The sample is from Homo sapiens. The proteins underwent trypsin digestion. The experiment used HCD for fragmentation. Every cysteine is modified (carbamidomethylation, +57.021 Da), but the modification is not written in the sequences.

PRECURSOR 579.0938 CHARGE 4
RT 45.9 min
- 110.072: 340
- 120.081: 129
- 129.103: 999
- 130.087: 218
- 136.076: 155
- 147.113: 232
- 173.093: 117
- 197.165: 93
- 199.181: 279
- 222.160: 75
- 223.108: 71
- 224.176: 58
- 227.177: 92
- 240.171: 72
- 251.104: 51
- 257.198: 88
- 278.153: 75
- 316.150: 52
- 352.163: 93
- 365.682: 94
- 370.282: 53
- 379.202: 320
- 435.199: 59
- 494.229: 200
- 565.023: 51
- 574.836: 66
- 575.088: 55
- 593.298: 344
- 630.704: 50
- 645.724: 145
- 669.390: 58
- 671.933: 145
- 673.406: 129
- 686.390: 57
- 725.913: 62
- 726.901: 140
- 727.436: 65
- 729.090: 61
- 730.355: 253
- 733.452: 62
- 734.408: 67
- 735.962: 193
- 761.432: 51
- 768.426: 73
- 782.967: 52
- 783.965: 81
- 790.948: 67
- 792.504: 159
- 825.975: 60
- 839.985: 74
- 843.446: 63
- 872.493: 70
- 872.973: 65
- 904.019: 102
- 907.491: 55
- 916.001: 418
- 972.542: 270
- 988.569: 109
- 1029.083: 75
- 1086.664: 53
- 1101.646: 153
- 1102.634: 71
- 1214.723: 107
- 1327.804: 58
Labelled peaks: 147.113: y1, 278.153: y2, 379.202: y3, 494.229: y4, 593.298: y5, 730.355: y6, 365.682: y6++, 843.446: y7, 734.408: y12++, 790.948: y13++, 916.001: y15++, 972.542: y16++, 1029.083: y17++, 686.390: y17+++, 729.090: y18+++, 257.198: b2, 129.103: b2++, 370.282: b3, 671.933: b11++, 735.962: b12++, 792.504: b13++, 645.724: b16+++, 130.087: y1-NH3, 907.491: y15-NH3++, 240.171: b2-NH3, 574.836: precursor-NH3++++, 199.181: LL-CO internal, 223.108: SY-CO internal, 227.177: LL internal, 251.104: SY internal, 316.150: VDT internal, 352.163: HVD internal, 110.072: H immonium, 136.076: Y immonium, 575.088: precursor-NH3++++ M+1
Top hit: KKLLSYIQRLVQIHVDTMK, probability 0.99
Elemental formula: C105H181N29O27S; Calculated mass: 2312.3402 Da; Intensity explained: 72%; Protein match: Deoxynucleoside triphosphate triphosphohydrolase SAMHD1 (SAMHD1, Q9Y3Z3); Location: 98-116; Taxon: Homo sapiens; Stretches of unproven order: S5-Y6, Q8-V11